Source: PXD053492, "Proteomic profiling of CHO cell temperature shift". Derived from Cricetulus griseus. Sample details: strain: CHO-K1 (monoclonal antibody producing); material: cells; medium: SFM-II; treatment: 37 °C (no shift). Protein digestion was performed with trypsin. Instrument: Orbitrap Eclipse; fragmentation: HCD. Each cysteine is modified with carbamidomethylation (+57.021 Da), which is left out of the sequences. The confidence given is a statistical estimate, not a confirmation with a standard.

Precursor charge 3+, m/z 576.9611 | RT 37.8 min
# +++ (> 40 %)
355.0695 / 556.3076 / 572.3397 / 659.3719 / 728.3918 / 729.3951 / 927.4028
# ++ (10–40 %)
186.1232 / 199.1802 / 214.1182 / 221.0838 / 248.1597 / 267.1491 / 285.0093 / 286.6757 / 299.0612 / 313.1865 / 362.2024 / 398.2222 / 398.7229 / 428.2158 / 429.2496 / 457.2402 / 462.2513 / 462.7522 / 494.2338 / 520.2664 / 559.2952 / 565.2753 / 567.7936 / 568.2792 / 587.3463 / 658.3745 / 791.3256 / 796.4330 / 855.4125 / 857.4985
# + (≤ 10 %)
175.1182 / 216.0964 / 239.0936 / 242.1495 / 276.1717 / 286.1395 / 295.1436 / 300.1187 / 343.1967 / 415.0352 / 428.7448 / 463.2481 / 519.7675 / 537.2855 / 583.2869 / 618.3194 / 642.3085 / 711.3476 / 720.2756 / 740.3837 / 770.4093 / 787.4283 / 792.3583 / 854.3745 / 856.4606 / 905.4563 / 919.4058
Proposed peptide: NVKDVPSDSQSPISQK [99%]
PTMs: none; Elemental formula: C72H121N21O28; Monoisotopic mass: 1727.8690 Da; Error: -4.3 ppm; Cleavages seen: 8 of 15; Measured neutral mass: 1727.861 Da; Residues the ladder does not order: N1-V2, K3-D4, P6-D8, P12-I13, S14-K16
Marked peaks:
* 362.2024 = y3
* 572.3397 = y5
* 286.6757 = y5++
* 659.3719 = y6
* 787.4283 = y7
* 214.1182 = b2
* 457.2402 = b4
* 556.3076 = b5
* 855.4125 = b8
* 428.2158 = b8++
* 770.4093 = y7-NH3
* 186.1232 = a2
* 300.1187 = int PSD
* 343.1967 = int VKD